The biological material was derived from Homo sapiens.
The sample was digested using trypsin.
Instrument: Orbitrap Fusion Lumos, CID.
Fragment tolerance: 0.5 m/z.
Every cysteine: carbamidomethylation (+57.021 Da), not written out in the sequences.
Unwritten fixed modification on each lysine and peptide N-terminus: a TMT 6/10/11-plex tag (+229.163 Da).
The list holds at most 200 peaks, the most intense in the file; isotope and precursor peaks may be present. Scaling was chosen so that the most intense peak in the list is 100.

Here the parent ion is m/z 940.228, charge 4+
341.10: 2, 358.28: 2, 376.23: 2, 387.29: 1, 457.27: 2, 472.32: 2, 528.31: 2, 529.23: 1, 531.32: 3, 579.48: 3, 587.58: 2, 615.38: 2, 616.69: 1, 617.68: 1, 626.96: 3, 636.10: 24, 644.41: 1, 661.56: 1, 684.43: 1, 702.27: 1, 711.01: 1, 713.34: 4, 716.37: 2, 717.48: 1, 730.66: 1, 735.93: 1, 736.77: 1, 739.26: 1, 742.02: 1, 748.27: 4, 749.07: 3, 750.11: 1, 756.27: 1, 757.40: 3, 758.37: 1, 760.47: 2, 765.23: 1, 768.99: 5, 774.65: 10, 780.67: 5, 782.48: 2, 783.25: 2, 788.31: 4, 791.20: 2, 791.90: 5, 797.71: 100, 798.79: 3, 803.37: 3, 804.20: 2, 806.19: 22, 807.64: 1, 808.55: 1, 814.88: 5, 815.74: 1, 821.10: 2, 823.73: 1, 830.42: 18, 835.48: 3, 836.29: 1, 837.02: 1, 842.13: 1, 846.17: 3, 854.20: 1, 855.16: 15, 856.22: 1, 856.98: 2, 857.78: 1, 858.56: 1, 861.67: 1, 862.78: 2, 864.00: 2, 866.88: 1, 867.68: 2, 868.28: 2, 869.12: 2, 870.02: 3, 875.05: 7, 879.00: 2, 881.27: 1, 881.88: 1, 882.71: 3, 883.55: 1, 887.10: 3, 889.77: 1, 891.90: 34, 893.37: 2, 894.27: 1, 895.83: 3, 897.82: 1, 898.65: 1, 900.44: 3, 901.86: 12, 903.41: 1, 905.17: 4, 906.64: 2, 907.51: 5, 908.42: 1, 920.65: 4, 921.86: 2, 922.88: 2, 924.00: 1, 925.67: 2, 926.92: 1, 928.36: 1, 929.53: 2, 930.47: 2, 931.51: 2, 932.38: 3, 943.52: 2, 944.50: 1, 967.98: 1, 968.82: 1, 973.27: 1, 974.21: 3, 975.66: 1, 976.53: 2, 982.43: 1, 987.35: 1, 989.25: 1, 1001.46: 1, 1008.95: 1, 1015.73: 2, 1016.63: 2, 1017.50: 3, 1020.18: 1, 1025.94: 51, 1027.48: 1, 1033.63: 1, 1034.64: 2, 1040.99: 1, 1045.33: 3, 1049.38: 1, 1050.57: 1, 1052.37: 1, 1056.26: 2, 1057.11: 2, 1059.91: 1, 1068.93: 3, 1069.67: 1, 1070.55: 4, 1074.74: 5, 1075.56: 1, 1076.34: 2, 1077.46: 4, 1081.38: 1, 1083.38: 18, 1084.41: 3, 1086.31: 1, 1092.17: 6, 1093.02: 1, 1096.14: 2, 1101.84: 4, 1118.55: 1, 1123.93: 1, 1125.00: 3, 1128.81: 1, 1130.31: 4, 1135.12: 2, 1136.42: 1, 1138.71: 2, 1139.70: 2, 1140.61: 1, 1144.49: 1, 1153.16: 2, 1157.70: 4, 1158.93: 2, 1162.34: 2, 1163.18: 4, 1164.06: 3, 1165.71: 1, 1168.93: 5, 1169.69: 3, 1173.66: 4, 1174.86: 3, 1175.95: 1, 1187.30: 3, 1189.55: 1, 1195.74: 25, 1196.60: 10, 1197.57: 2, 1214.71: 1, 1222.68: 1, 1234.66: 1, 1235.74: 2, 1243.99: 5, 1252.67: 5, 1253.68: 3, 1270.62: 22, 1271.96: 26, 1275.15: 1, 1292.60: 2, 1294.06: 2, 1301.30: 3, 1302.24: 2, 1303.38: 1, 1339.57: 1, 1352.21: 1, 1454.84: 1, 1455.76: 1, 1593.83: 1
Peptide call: QVASSQLLTPAERPGGLDDRS(ph)PPGSSETVELVR - 90%; or QVASSQLLT(ph)PAERPGGLDDRSPPGSSETVELVR - 5%
Same sequence; the site is what is uncertain.
PTMs: phosphorylation on S21 | Elemental formula: C153[13C]4H263N45[15N]O58P | Calculated monoisotopic mass: 3756.8887 Da | Bond coverage: 11 of 32
Explained peaks under the best match: 716.37 (y(6)) | 932.38 (y(8) +SE) | 1173.66 (y(11) +PGS) | 1270.62 (y(12) +P) | 636.10 (y(12) 2+) | 1301.30 (y(24) 2+) | 901.86 (y(25) 3+ +T) | 528.31 (b(3) +QVA) | 830.42 (b(6) +SSQ) | 943.52 (b(7) +L) | 1157.70 (b(9) +LT) | 1083.38 (b(19) 2+) | 774.65 (b(20) 3+ +R) | 1195.74 (b(21)-H3PO4 2+) | 797.71 (b(21)-H3PO4 3+ or y(14) 2+) | 806.19 (b(13) 2+ or y(15)-H3PO4 2+) | 1025.94 (y(19) 2+ or b(18) 2+) | 717.48 (y(6) isotope) | 944.50 (b(7) isotope)